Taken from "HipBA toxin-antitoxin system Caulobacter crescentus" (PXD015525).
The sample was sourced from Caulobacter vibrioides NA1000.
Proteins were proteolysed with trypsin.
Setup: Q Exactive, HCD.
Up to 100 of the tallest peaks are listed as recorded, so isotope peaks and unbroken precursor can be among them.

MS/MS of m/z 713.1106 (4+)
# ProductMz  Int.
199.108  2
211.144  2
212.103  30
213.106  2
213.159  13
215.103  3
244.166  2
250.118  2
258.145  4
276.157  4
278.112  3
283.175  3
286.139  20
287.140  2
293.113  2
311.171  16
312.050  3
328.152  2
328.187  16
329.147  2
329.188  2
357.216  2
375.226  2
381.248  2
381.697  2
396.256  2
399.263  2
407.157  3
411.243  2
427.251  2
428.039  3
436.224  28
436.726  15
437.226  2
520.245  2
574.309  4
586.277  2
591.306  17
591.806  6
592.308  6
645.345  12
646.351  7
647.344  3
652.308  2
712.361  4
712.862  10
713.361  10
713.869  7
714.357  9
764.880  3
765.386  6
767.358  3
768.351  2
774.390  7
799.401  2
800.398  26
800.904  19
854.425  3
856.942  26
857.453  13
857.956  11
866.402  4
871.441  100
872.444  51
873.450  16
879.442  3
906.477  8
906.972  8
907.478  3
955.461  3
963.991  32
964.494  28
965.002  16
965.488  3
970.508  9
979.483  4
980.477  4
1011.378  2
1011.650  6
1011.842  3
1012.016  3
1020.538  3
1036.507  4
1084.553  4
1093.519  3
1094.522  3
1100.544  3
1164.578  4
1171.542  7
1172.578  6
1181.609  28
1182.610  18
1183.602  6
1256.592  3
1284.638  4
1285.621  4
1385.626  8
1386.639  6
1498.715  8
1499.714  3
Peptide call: GIDVNDVSHVINYELPNVPEAYVHR [90%]
Chemical formula: C127H193N35O40
Calculated mass: 2848.4144 Da
Precursor error: -0.4 ppm
Backbone bonds with an ion: 10 of 24
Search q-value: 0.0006
From protein: DEAD-box ATP-dependent RNA helicase RhpA (CCNA_00878, A0A0H3C5T6)
Protein's organism: Caulobacter vibrioides
Peak identities: 211.144 [int LP], 212.103 [int PN], 213.106 [int PN iso1], 213.159 [int VI], 215.103 [int DV], 250.118 [int NY-CO], 258.145 [a3], 278.112 [int NY], 286.139 [b3], 287.140 [b3 iso1], 293.113 [int YE], 311.171 [int PNV], 328.187 [int IDV], 329.147 [int DVN], 329.188 [int IDV iso1], 407.157 [int NYE], 411.243 [y3], 436.224 [y7 2+], 436.726 [y7 2+ iso1], 437.226 [y7 2+ iso2], 574.309 [y4], 591.306 [y10 2+], 591.806 [y10 2+ iso1], 592.308 [y10 2+ iso2], 645.345 [y5], 646.351 [y5 iso1], 774.390 [y6], 871.441 [y7], 872.444 [y7 iso1], 873.450 [y7 iso2], 970.508 [y8], 1036.507 [b10], 1084.553 [y9], 1164.578 [y10-NH3], 1181.609 [y10], 1182.610 [y10 iso1]